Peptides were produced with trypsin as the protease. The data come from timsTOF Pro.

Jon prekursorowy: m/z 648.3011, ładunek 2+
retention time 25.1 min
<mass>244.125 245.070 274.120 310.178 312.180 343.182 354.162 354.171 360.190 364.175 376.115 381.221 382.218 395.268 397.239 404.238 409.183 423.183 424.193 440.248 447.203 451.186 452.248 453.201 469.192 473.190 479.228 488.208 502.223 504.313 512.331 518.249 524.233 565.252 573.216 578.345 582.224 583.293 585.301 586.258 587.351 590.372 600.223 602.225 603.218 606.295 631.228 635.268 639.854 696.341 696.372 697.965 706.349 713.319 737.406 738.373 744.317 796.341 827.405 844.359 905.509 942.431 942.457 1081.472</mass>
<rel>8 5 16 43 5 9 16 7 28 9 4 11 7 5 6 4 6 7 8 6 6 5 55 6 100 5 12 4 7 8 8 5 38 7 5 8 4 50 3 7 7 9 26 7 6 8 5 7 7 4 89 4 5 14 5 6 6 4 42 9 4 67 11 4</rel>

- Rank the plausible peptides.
  1. [Gln->pyro-Glu]-QIEDMLMAAYK [near certain]

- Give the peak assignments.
  MAA internal: 274.120
y2: 310.178
b3: 354.162
EDM internal: 376.115
b4-H2O: 451.186
y4: 452.248
b4: 469.192
b5-H2O: 582.224
y5: 583.293
b5: 600.223
y6: 696.372
b6: 713.319
y7: 827.405
b7: 844.359
y8: 942.431

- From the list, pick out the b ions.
  b3, b4, b5, b6 and b7.

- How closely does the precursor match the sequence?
  m/z (calc) = 648.3041; error = -4.7 ppm.